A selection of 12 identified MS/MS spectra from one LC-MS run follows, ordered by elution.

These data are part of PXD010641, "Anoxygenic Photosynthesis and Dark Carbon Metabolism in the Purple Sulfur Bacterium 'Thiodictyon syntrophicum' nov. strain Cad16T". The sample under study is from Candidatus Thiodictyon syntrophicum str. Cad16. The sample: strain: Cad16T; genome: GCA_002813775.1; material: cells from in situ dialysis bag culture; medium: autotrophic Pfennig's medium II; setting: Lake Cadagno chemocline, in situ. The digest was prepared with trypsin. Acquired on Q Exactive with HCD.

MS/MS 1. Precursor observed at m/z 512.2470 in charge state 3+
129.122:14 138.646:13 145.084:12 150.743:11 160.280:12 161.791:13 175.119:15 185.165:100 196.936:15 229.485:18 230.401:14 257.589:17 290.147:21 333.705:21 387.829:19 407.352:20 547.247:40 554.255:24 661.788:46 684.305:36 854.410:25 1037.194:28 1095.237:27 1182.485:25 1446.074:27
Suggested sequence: LVTDHDGLHGAEDR - very likely
Marked peaks: 175.119 -> y1 +R, 290.147 -> y2 +D, 547.247 -> y5 +GAE, 684.305 -> y6 +H, 854.410 -> y8 +GL, 661.788 -> y12^2, 185.165 -> a2

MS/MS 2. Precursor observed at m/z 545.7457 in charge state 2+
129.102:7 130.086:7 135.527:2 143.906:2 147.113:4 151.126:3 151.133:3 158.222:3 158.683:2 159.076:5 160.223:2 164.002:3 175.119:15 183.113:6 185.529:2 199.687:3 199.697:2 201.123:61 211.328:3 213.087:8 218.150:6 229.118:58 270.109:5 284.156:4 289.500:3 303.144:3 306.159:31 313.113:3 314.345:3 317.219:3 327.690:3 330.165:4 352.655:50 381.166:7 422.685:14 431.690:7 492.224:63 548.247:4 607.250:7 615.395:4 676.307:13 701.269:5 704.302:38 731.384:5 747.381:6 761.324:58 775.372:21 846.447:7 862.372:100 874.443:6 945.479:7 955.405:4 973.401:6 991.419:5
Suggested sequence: VETGPDGEMR - near certain
Marked peaks: 175.119 -> y1 +R, 306.159 -> y2 +M, 492.224 -> y4 +GE, 607.250 -> y5 +D, 704.302 -> y6 +P, 352.655 -> y6^2, 761.324 -> y7 +G, 381.166 -> y7^2, 862.372 -> y8 +T, 431.690 -> y8^2, 991.419 -> y9 +E, 229.118 -> b2 +VE, 330.165 -> b3 +T, 422.685 -> y8-18^2, 973.401 -> y9-18, 201.123 -> a2, 159.076 -> internal-TG, 213.087 -> internal-PD, 270.109 -> internal-GPD
Probably co-isolated: RFEDQVVAK, charge 2, m/z 546.29; its peaks: 147.113 -> y1, 218.150 -> y2, 317.219 -> y3, 548.247 -> b4, 676.307 -> b5, 775.372 -> b6, 874.443 -> b7, 945.479 -> b8

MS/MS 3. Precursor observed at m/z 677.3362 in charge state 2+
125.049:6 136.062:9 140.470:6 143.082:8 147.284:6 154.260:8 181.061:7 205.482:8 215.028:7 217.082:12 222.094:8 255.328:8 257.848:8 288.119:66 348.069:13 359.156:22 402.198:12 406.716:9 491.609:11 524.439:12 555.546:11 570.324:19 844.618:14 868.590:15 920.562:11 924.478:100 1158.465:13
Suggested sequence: TDAAAPDAAPASPAK - very likely
Marked peaks: 570.324 -> y6, 924.478 -> y10, 217.082 -> b2 +TD, 288.119 -> b3 +A, 359.156 -> b4 +A, 143.082 -> internal-AA

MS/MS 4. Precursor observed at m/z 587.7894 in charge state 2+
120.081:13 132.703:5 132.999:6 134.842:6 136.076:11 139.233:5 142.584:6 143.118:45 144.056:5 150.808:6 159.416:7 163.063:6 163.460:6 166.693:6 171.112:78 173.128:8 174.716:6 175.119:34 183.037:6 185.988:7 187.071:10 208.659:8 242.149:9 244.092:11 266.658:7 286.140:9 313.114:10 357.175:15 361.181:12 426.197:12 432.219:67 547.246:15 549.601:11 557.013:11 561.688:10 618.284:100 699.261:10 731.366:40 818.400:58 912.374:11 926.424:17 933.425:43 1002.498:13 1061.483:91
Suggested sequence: IGADSIADAGER - near certain
Marked peaks: 175.119 -> y1 +R, 361.181 -> y3 +GE, 432.219 -> y4 +A, 547.246 -> y5 +D, 618.284 -> y6 +A, 731.366 -> y7 +I, 818.400 -> y8 +S, 933.425 -> y9 +D, 1061.483 -> y11 +GA, 171.112 -> b2 +IG, 242.149 -> b3 +A, 357.175 -> b4 +D, 426.197 -> b5-18, 143.118 -> a2, 187.071 -> internal-AD, 244.092 -> internal-GAD

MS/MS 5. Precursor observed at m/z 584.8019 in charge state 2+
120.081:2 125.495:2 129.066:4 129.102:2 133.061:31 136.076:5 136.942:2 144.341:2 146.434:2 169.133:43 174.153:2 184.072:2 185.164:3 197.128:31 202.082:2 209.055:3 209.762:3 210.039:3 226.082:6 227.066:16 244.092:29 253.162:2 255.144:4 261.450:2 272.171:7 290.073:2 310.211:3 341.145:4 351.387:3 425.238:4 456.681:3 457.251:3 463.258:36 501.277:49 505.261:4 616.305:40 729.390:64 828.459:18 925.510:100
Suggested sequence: DQPVLDGATPR - near certain
Marked peaks: 272.171 -> y2 +PR, 501.277 -> y5 +GAT, 616.305 -> y6 +D, 729.390 -> y7 +L, 828.459 -> y8 +V, 925.510 -> y9 +P, 463.258 -> y9^2, 244.092 -> b2 +DQ, 341.145 -> b3 +P, 255.144 -> y2-17, 226.082 -> b2-18, 227.066 -> b2-17, 129.066 -> internal-GA, 169.133 -> internal-PV-28, 197.128 -> internal-PV, 310.211 -> internal-PVL, 425.238 -> internal-PVLD

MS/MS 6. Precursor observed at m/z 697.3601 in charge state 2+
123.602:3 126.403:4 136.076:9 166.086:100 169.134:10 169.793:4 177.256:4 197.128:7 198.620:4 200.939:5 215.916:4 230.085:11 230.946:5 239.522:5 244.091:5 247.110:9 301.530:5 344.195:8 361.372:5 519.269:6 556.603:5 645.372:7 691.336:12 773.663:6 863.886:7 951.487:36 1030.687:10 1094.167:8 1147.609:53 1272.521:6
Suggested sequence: VM[Oxidation]PVFIANTNSGK - very likely
Marked peaks: 691.336 -> y7, 951.487 -> y9 +FI, 1147.609 -> y11 +PV, 247.110 -> b2 +VM[Oxidation], 344.195 -> internal-PVF

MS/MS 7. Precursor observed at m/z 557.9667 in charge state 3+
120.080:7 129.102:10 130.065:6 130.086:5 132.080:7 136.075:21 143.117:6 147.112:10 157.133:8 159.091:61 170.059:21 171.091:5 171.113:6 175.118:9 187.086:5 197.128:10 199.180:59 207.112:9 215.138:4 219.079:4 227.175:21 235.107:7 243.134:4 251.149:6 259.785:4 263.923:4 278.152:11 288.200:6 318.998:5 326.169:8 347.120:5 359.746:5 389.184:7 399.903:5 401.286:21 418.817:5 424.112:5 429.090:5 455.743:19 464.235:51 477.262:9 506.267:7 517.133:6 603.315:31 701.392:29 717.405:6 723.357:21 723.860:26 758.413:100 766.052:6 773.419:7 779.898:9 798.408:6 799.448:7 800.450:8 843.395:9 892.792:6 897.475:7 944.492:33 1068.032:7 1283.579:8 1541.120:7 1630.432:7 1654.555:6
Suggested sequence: LLAYAETHGIPVEMK - near certain
Marked peaks: 147.112 -> y1 +K, 278.152 -> y2 +M, 506.267 -> y4 +VE, 603.315 -> y5 +P, 773.419 -> y7 +GI, 455.743 -> y8^2 +H, 723.357 -> y13^2, 779.898 -> y14^2 +L, 227.175 -> b2 +LL, 129.102 -> y1-18, 130.086 -> y1-17, 389.184 -> y3-18, 199.180 -> a2, 326.169 -> internal-PVE, 136.075 -> imm(Y), 723.860 -> y13^2+i

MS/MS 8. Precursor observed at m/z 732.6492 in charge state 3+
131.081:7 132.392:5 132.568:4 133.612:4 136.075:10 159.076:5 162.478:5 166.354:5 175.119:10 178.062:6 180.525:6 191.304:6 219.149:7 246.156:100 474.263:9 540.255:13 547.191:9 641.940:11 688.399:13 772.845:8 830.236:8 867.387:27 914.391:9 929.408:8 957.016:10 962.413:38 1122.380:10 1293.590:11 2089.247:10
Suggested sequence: ASNPDFAHLM[Oxidation]NDYDDLDAR - very likely
Marked peaks: 175.119 -> y1 +R, 246.156 -> y2 +A, 474.263 -> y4 +LD, 867.387 -> y7 +YDD, 962.413 -> y16^2, 641.940 -> y16^3, 159.076 -> b2 +AS, 131.081 -> a2, 136.075 -> imm(Y)

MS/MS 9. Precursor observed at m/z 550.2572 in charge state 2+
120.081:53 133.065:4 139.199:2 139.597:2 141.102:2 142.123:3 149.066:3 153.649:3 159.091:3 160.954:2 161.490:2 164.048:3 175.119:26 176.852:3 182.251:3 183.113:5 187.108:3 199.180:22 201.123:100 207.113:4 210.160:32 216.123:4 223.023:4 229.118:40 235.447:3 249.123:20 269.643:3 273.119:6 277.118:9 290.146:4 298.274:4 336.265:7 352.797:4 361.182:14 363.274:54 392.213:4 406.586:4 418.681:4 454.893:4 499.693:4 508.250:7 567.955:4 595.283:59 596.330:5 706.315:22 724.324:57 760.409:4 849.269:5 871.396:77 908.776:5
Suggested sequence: DLFESFADR - near certain
Marked peaks: 175.119 -> y1 +R, 290.146 -> y2 +D, 361.182 -> y3 +A, 508.250 -> y4 +F, 595.283 -> y5 +S, 724.324 -> y6 +E, 871.396 -> y7 +F, 229.118 -> b2 +DL, 273.119 -> y2-17, 706.315 -> y6-18, 201.123 -> a2, 249.123 -> internal-FE-28, 277.118 -> internal-FE, 120.081 -> imm(F)

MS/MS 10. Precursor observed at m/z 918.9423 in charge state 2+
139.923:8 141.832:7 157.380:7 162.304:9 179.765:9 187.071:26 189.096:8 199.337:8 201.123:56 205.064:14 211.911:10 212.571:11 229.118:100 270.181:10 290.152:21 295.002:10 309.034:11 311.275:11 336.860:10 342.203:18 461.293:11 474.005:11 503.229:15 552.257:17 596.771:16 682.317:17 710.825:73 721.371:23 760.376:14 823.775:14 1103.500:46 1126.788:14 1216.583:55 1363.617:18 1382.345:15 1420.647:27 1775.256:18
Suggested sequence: DLLVM[Oxidation]REDDIM[Oxidation]GIVEG - very likely
Marked peaks: 229.118 -> b2 +DL, 342.203 -> b3 +L, 1103.500 -> b9, 552.257 -> b9^2, 1216.583 -> b10 +I, 1363.617 -> b11 +M[Oxidation], 682.317 -> b11^2, 1420.647 -> b12 +G, 710.825 -> b12^2, 187.071 -> y2-18, 201.123 -> a2, 205.064 -> internal-M[Oxidation]G, 270.181 -> internal-GIV

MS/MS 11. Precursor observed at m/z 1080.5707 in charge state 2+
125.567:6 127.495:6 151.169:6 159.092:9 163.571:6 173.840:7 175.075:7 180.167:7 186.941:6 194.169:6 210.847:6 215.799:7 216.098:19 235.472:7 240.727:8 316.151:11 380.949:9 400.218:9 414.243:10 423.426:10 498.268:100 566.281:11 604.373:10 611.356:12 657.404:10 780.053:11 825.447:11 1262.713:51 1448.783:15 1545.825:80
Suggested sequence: TNIGQTPGEPNILDVLPPER - very likely
Marked peaks: 498.268 -> y4, 611.356 -> y5 +L, 825.447 -> y7 +DV, 1262.713 -> y11, 1448.783 -> y13 +GE, 1545.825 -> y14 +P, 216.098 -> b2 +TN, 400.218 -> internal-IGQT

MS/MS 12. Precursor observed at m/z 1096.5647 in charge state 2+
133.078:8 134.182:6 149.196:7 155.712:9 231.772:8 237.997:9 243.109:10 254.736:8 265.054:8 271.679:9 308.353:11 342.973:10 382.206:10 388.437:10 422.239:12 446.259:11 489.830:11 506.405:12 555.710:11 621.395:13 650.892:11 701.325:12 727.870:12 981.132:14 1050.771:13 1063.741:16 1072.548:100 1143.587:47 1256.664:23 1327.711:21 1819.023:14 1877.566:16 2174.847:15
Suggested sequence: AAGNLYQFALAPETEAVEVAK - very likely
Marked peaks: 446.259 -> y4, 1072.548 -> y10, 1143.587 -> y11 +A, 1256.664 -> y12 +L, 1327.711 -> y13 +A, 701.325 -> b7-17, 243.109 -> internal-AGN